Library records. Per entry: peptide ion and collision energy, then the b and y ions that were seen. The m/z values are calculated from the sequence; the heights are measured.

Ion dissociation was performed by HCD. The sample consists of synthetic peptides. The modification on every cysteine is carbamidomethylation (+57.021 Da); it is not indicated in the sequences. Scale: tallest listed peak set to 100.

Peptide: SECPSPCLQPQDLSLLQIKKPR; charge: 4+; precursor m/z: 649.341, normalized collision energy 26
217.082 4.0% [b2]
272.172 2.0% [y2]
377.113 11.0% [b3]
400.267 2.0% [y3]
512.647 35.0% [y13^3]
528.362 1.0% [y4]
541.856 3.0% [y9^2]
561.197 5.0% [b5]
598.398 3.0% [y10^2]
641.446 1.0% [y5]
655.911 7.0% [y11^2]
658.250 1.0% [b6]
678.722 15.0% [y17^3]
707.733 2.0% [y18^3]
719.941 3.0% [y12^2]
740.084 10.0% [y19^3]
768.467 100.0% [y13^2]
793.428 4.0% [y20^3]
818.281 11.0% [b7]
832.496 5.0% [y14^2]
882.588 1.0% [y7]
889.038 3.0% [y15^2]
931.365 5.0% [b8]
1017.580 2.0% [y17^2]
1059.423 4.0% [b9]

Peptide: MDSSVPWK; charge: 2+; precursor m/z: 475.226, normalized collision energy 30
147.113 10.0% [y1]
247.075 24.0% [b2]
333.192 9.0% [y2]
334.107 3.0% [b3]
352.192 2.0% [y6^2]
430.245 100.0% [y3]
529.313 7.0% [y4]
616.345 7.0% [y5]
703.377 38.0% [y6]
818.404 47.0% [y7]

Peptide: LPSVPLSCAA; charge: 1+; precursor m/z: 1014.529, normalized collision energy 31
161.092 1.0% [y2]
211.144 22.0% [b2]
298.176 38.0% [b3]
321.123 10.0% [y3]
397.245 14.0% [b4]
408.155 15.0% [y4]
494.297 5.0% [b5]
521.239 3.0% [y5]
607.381 5.0% [b6]
618.292 100.0% [y6]
694.413 2.0% [b7]
717.360 7.0% [y7]
901.445 6.0% [y9]
925.481 3.0% [b9]

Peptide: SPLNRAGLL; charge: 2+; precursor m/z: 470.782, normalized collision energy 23
132.102 21.0% [y1]
185.092 25.0% [b2]
245.186 9.0% [y2]
298.176 11.0% [b3]
302.207 2.0% [y3]
348.693 8.0% [b7^2]
373.245 4.0% [y4]
378.740 13.0% [y7^2]
405.235 53.0% [b8^2]
412.219 3.0% [b4]
427.266 100.0% [y8^2]
529.346 7.0% [y5]
568.320 9.0% [b5]
639.357 8.0% [b6]
643.389 40.0% [y6]
696.379 14.0% [b7]
756.473 45.0% [y7]
809.463 24.0% [b8]
853.525 3.0% [y8]

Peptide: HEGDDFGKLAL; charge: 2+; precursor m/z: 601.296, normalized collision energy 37
132.102 21.0% [y1]
203.139 21.0% [y2]
267.109 100.0% [b2]
316.223 3.0% [y3]
324.130 6.0% [b3]
439.157 22.0% [b4]
444.318 4.0% [y4]
500.230 20.0% [b9^2]
501.340 3.0% [y5]
535.749 13.0% [b10^2]
554.184 65.0% [b5]
701.253 46.0% [b6]
758.274 89.0% [b7]
886.369 43.0% [b8]

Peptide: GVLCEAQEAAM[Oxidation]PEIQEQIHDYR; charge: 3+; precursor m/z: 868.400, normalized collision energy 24
157.097 12.0% [b2]
175.119 9.0% [y1]
270.181 19.0% [b3]
338.182 31.0% [y2]
430.212 11.0% [b4]
480.730 8.0% [y7^2]
544.760 8.0% [y8^2]
559.254 10.0% [b5]
590.268 15.0% [y4]
601.302 7.0% [y9^2]
630.292 15.0% [b6]
714.349 92.0% [y11^2]
758.350 17.0% [b7]
787.867 25.0% [y12^2]
823.386 39.0% [y13^2]
858.904 100.0% [y14^2]
887.393 15.0% [b8]
923.425 66.0% [y15^2]
958.430 7.0% [b9]
960.453 12.0% [y7]
987.455 56.0% [y16^2]
1022.973 84.0% [y17^2]
1029.467 8.0% [b10]
1087.495 62.0% [y18^2]
1088.512 38.0% [y8]
1167.510 61.0% [y19^2]
1176.502 12.0% [b11]
1224.052 20.0% [y20^2]
1427.691 29.0% [y11]

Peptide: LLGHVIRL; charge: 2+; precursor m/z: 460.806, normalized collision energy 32
132.102 10.0% [y1]
227.175 9.0% [b2]
284.197 1.0% [b3]
288.203 9.0% [y2]
319.211 32.0% [y5^2]
347.722 55.0% [y6^2]
395.258 2.0% [b7^2]
401.287 20.0% [y3]
404.264 40.0% [y7^2]
421.256 3.0% [b4]
500.355 45.0% [y4]
520.324 4.0% [b5]
637.414 11.0% [y5]
694.436 100.0% [y6]
807.520 17.0% [y7]

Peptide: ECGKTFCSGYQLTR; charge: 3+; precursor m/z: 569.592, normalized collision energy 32
175.119 24.0% [y1]
276.167 27.0% [y2]
290.081 6.0% [b2]
340.690 8.0% [y5^2]
362.160 3.0% [b6^2]
389.251 67.0% [y3]
492.732 5.0% [y8^2]
514.202 3.0% [b9^2]
517.309 100.0% [y4]
680.373 47.0% [y5]
680.838 3.0% [y11^2]
709.348 25.0% [y12^2]
737.394 65.0% [y6]
789.364 10.0% [y13^2]
824.426 75.0% [y7]
984.457 23.0% [y8]
1027.397 1.0% [b9]
1131.525 11.0% [y9]
1232.573 11.0% [y10]

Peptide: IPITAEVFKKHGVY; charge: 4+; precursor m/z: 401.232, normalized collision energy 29
182.081 75.0% [y1]
211.144 77.0% [b2]
281.150 9.0% [y2]
324.228 15.0% [b3]
326.524 7.0% [y8^3]
338.171 4.0% [y3]
366.214 16.0% [y6^2]
422.252 10.0% [b11^3]
425.276 31.0% [b4]
426.900 2.0% [y11^3]
439.748 95.0% [y7^2]
441.259 2.0% [b12^3]
464.594 1.0% [y12^3]
475.230 29.0% [y4]
489.282 89.0% [y8^2]
496.313 15.0% [b5]
496.945 84.0% [y13^3]
553.803 43.0% [y9^2]
589.322 34.0% [y10^2]
603.325 23.0% [y5]
625.356 8.0% [b6]
639.846 100.0% [y11^2]
696.388 32.0% [y12^2]
731.420 22.0% [y6]
878.488 21.0% [y7]
977.557 6.0% [y8]
1106.599 3.0% [y9]
1177.636 2.0% [y10]

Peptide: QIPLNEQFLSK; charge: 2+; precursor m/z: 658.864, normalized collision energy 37
147.113 43.6% [y1]
234.145 84.6% [y2]
242.150 51.3% [b2]
339.203 5.1% [b3]
347.229 41.0% [y3]
494.297 61.5% [y4]
538.293 30.8% [y9^2]
622.356 35.9% [y5]
751.398 28.2% [y6]
865.441 82.0% [y7]
978.525 46.1% [y8]
1075.578 100.0% [y9]

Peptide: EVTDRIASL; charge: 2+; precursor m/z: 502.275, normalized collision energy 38
132.102 35.0% [y1]
219.134 35.0% [y2]
229.118 8.0% [b2]
290.171 1.0% [y3]
559.356 18.0% [y5]
601.294 12.0% [b5]
674.383 18.0% [y6]
714.378 3.0% [b6]
775.431 100.0% [y7]
785.415 7.0% [b7]
872.447 3.0% [b8]
874.499 5.0% [y8]

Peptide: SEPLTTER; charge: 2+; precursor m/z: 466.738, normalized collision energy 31
175.119 8.0% [y1]
217.082 23.0% [b2]
304.162 1.0% [y2]
314.135 2.0% [b3]
358.701 79.0% [y6^2]
405.209 9.0% [y3]
506.257 77.0% [y4]
619.341 39.0% [y5]
716.394 100.0% [y6]

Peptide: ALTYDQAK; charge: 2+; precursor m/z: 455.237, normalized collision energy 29
147.113 4.0% [y1]
185.128 28.0% [b2]
218.150 5.0% [y2]
286.176 4.0% [b3]
312.653 2.0% [y5^2]
346.208 8.0% [y3]
363.177 4.0% [y6^2]
461.235 26.0% [y4]
624.299 35.0% [y5]
725.346 100.0% [y6]
838.430 3.0% [y7]

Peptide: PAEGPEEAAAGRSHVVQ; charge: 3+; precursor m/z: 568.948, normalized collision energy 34
147.076 100.0% [y1]
169.097 62.0% [b2]
246.145 49.0% [y2]
298.140 31.0% [b3]
345.213 2.0% [y3]
355.161 21.0% [b4]
482.272 4.0% [y4]
498.273 3.0% [y10^2]
562.794 3.0% [y11^2]
569.304 51.0% [y5]
581.257 10.0% [b6]
612.286 5.0% [b13^2]
675.842 8.0% [y13^2]
680.816 86.0% [b14^2]
704.352 14.0% [y14^2]
710.299 15.0% [b7]
725.405 2.0% [y6]
730.350 21.0% [b15^2]
768.874 6.0% [y15^2]
779.884 5.0% [b16^2]
781.336 8.0% [b8]
782.427 16.0% [y7]
804.392 7.0% [y16^2]
852.373 4.0% [b9]
853.464 24.0% [y8]
924.501 22.0% [y9]
995.538 17.0% [y10]
1124.581 8.0% [y11]
1136.533 2.0% [b12]
1253.623 3.0% [y12]